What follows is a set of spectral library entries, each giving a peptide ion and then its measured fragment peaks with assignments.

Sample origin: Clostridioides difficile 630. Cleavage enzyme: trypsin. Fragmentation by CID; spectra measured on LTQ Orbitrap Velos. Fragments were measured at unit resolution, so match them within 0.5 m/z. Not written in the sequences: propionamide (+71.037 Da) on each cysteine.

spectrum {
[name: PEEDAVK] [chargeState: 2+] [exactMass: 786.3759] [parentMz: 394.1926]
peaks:
129.04: 86 "y1-H2O"
130.06: 107 "y1-NH3"
131.09: 18
136.11: 34
147.05: 197 "y1"
185.10: 17
199.08: 214 "a2"
200.19: 18
201.12: 55
202.13: 24
225.17: 17
227.08: 255 "b2"
228.14: 26
229.16: 77 "y2-NH3"
230.22: 17
233.20: 17
246.18: 40 "y2"
265.10: 160
293.07: 131
294.18: 19
295.08: 17
305.28: 18
309.20: 23
315.32: 18
316.28: 19
317.24: 412 "y3"
318.22: 42
329.35: 29
330.23: 20
348.32: 28
349.23: 22
350.21: 23
354.64: 20
356.13: 170 "b3"
357.29: 29 "b3 iso1"
358.21: 70
362.49: 19
365.13: 17
366.25: 25
367.40: 27
369.21: 18
372.22: 38
373.03: 23
375.34: 64
376.23: 1000
377.20: 58
381.78: 22
383.26: 19
384.44: 123
385.34: 319 "prec-H2O^2+"
386.26: 31
387.29: 29
388.01: 22
415.24: 24 "y4-NH3"
432.23: 91 "y4"
433.39: 19 "y4 iso1"
453.15: 39 "b4-H2O"
457.24: 53
458.21: 20
471.19: 508 "b4"
472.22: 56 "b4 iso1"
477.28: 45
478.24: 24
481.40: 23
483.57: 17
484.43: 86
490.67: 17
491.48: 39
495.33: 318
496.27: 53
499.29: 56
514.37: 20
516.39: 33
524.29: 45 "b5-H2O"
525.28: 51
526.35: 25
534.66: 36
540.65: 39
542.13: 237 "b5"
543.25: 103
544.30: 28
545.47: 17
552.30: 17
557.32: 166
558.32: 107
559.33: 19
561.29: 825 "y5"
562.30: 135 "y5 iso1"
613.32: 109 "a6"
614.28: 21
623.32: 33 "b6-H2O"
624.36: 63
629.37: 43
641.31: 180 "b6"
642.32: 46 "b6 iso1"
659.33: 63
672.36: 61 "y6-H2O"
673.42: 17 "y6-H2O iso1"
690.33: 549 "y6"
691.34: 142 "y6 iso1"
}
Confidence: 0.90